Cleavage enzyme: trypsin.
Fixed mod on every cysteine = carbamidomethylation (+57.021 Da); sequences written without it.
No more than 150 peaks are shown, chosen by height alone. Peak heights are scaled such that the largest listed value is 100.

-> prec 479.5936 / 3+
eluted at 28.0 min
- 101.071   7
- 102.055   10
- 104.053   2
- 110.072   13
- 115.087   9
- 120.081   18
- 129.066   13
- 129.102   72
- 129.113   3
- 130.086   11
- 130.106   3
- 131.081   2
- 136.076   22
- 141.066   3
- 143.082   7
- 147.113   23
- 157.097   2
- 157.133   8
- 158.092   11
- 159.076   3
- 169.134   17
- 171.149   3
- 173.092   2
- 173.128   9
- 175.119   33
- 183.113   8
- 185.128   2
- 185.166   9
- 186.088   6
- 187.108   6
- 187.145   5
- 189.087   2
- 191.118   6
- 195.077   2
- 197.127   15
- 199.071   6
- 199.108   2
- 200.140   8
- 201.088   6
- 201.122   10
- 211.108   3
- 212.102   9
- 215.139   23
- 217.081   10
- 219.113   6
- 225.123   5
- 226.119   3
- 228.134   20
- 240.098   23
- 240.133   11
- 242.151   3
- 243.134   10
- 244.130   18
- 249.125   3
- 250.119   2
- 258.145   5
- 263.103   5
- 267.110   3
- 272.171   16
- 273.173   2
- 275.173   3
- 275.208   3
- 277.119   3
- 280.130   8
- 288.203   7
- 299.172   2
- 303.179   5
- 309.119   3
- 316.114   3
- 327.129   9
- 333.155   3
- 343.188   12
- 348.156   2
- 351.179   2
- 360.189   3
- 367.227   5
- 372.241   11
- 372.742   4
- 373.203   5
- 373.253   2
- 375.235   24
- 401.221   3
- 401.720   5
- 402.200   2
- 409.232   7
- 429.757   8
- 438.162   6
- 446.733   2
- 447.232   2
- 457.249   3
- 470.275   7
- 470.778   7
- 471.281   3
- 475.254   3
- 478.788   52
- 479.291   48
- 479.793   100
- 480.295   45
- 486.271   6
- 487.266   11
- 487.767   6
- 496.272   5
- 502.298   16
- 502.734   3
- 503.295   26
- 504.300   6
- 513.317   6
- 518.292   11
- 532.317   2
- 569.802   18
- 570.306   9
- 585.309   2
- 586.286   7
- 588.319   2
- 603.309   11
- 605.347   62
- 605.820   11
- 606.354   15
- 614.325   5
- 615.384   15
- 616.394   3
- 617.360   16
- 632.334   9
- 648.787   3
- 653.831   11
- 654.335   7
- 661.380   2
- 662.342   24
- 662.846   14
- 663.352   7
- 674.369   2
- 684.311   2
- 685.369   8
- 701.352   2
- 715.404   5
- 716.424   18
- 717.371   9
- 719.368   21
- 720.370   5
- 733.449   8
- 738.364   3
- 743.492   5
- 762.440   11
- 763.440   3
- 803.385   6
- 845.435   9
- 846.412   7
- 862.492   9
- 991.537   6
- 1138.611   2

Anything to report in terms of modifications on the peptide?
The answer is no.

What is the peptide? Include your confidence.
INAFEEKPVHPR (confidence 0.99)

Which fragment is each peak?
ion	m/z
y1	175.119
y2	272.171
y3	409.232
y5	605.347
y5^2	303.179
y6	733.449
y6^2	367.227
y7	862.492
y8	991.537
y8^2	496.272
y9	1138.611
y9^2	569.802
y11^2	662.342
b2	228.134
b3	299.172
y1-17	158.092
y5-17	588.319
y6-17	716.424
y8-18^2	487.266
y11-17^2	653.831
b2-17	211.108
a2	200.140
int. NAF	333.155
int. AFE	348.156
imm E	102.055
imm H	110.072
imm F	120.081
imm R	129.113
y2 M+1	273.173
y8-18^2 M+1	487.767
y9^2 M+1	570.306
y5 M+1	606.354
y11-17^2 M+1	654.335
y11^2 M+1	662.846
y11^2 M+2	663.352